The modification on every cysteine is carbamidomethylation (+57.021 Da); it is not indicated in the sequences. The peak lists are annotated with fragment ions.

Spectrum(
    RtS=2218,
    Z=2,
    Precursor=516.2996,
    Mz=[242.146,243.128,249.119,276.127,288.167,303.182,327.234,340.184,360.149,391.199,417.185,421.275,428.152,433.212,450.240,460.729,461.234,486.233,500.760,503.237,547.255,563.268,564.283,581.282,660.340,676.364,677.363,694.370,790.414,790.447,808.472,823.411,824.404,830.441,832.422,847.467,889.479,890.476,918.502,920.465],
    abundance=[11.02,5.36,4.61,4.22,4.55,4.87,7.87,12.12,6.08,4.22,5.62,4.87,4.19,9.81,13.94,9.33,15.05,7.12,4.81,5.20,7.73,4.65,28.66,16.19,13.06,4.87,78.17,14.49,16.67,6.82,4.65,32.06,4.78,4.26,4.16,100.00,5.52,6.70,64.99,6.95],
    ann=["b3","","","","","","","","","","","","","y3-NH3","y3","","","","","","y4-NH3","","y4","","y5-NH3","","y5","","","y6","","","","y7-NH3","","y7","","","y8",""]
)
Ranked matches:
#1 LAGIINFQR [99%]
Chemical formula: C47H78N14O12 | Precursor mass error: -7.5 ppm | Bonds covered: 6 of 8 | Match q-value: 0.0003

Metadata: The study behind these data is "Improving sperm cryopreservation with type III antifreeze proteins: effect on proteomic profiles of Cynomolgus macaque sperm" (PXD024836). The protein sample was treated with trypsin for digestion. Spectrometer: timsTOF Pro.